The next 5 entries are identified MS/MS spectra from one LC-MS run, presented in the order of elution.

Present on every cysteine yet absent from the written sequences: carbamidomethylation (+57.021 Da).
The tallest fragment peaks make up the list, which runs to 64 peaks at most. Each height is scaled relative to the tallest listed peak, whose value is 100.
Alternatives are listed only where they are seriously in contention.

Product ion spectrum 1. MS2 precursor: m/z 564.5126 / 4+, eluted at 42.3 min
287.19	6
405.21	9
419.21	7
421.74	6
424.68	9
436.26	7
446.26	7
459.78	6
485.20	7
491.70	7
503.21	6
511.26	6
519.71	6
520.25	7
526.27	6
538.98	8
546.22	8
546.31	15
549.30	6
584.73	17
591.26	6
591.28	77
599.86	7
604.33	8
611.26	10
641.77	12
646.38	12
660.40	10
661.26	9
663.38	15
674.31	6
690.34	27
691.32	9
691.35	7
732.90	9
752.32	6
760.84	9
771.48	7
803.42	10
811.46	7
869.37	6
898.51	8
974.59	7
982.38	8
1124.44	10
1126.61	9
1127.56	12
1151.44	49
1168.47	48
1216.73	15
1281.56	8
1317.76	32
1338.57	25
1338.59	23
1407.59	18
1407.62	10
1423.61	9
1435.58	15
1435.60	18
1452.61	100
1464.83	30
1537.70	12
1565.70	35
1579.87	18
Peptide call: WGAEHFHMGDIGNLVADNSGK (confidence 0.90)
Modified residues: none
Calculated monoisotopic mass: 2254.0225 Da
Matched intensity: 41%
Labelled peaks:
y4: 405.21
y5-NH3: 503.21
b10(2+): 584.73
y6: 591.28
y7: 690.34
y8: 803.42
b10: 1168.47
b11: 1281.56
b12: 1338.57
b13-NH3: 1435.58
b13: 1452.61
a14: 1537.70
b14: 1565.70

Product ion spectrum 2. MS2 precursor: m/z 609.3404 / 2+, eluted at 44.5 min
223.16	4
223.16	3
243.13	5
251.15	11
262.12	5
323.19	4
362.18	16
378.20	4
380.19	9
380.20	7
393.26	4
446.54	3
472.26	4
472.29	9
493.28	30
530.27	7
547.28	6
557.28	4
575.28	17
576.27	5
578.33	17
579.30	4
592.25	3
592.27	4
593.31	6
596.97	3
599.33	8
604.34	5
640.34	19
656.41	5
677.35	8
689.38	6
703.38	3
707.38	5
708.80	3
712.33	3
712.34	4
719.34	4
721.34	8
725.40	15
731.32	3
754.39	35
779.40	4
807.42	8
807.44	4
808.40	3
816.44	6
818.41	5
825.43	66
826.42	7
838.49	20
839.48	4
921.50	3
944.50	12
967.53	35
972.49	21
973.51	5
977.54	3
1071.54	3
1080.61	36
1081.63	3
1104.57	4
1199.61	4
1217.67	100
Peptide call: HIELFNAFVK (confidence 0.99)
Modified residues: none
Calculated monoisotopic mass: 1216.6604 Da
Matched intensity: 68%
Labelled peaks:
a2: 223.16
int IE: 243.13
b2: 251.15
int FN: 262.12
b3-H2O: 362.18
b3: 380.19
y3: 393.26
b4: 493.28
y5: 578.33
b5: 640.34
y6: 725.40
b6: 754.39
b7-H2O: 807.42
b7-NH3: 808.40
b7: 825.43
y7: 838.49
a8: 944.50
y8: 967.53
b8: 972.49
y9: 1080.61
precursor: 1217.67

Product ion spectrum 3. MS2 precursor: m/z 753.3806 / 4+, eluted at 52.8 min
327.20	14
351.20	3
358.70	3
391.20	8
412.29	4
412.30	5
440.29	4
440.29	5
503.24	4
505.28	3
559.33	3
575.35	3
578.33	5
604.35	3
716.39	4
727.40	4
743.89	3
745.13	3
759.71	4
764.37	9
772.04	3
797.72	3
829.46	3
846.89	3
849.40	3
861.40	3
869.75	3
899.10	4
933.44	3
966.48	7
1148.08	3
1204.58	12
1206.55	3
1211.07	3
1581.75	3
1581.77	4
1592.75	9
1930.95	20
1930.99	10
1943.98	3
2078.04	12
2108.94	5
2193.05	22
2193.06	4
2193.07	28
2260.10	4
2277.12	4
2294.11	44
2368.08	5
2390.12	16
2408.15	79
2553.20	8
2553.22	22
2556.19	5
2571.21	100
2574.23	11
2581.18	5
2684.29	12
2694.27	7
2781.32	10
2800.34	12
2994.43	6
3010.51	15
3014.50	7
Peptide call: LVNIYNTDFSEIDRVTTENAHNIFGK (confidence 0.90)
Modified residues: none
Calculated monoisotopic mass: 3009.4832 Da
Matched intensity: 58%
Labelled peaks:
b3: 327.20
y3: 351.20
int NIY: 391.20
a4: 412.29
b4: 440.29
y5: 578.33
y13(2+): 743.89
y24(3+): 933.44
y25(3+): 966.48
y21(2+): 1204.58
y17: 1930.95
y18: 2078.04
y19: 2193.06
y20-NH3: 2277.12
y20: 2294.11
y21-H2O: 2390.12
y21: 2408.15
y22-H2O: 2553.20
y22: 2571.21
y23: 2684.29
y24-NH3: 2781.32

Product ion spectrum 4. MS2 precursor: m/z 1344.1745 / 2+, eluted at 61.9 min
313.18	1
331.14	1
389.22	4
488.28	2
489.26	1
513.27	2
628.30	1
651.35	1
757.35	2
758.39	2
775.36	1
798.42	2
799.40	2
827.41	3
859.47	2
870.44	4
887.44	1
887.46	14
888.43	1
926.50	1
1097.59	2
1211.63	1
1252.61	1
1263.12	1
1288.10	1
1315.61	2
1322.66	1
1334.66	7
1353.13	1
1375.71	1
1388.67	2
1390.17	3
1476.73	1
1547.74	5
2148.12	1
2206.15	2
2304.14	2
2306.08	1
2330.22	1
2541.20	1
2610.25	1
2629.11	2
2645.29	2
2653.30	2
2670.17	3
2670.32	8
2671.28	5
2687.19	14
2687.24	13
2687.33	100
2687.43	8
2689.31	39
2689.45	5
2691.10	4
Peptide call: IAQAENFLPINGTDYIEFYVGNAK (confidence 0.90)
Modified residues: none
Calculated monoisotopic mass: 2686.3279 Da
Matched intensity: 48%
Labelled peaks:
b3: 313.18
y4: 389.22
y5: 488.28
b5: 513.27
y6: 651.35
b7-NH3: 757.35
y7: 798.42
a8: 859.47
b8-NH3: 870.44
b8: 887.46
b10: 1097.59
b11: 1211.63
y20: 2304.14
b23: 2541.20
precursor: 2687.33

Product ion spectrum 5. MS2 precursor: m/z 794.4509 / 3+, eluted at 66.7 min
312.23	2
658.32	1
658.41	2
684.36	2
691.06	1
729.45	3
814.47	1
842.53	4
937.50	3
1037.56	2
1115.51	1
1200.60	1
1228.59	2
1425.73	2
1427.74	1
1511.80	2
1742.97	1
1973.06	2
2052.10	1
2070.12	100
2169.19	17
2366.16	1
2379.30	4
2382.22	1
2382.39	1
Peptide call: VLVPVMDSKAEEQILAVADLIK (confidence 0.90)
Modified residues: none
Calculated monoisotopic mass: 2380.3287 Da
Matched intensity: 85%
Labelled peaks:
b3: 312.23
y6: 658.41
y7: 729.45
y15(2+): 814.47
y8: 842.53
y17(2+): 937.50
y16: 1742.97
y18: 1973.06
y19-H2O: 2052.10
y19: 2070.12
y20: 2169.19

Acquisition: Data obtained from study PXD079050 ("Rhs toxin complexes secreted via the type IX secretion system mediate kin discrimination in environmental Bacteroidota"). The sample was prepared from Chryseobacterium nematophagum. Experimental condition: material: culture supernatant (secreted proteins); time: overnight culture; extract: TCA precipitation. Proteolysis was carried out with trypsin. The mass spectrometer was timsTOF HT.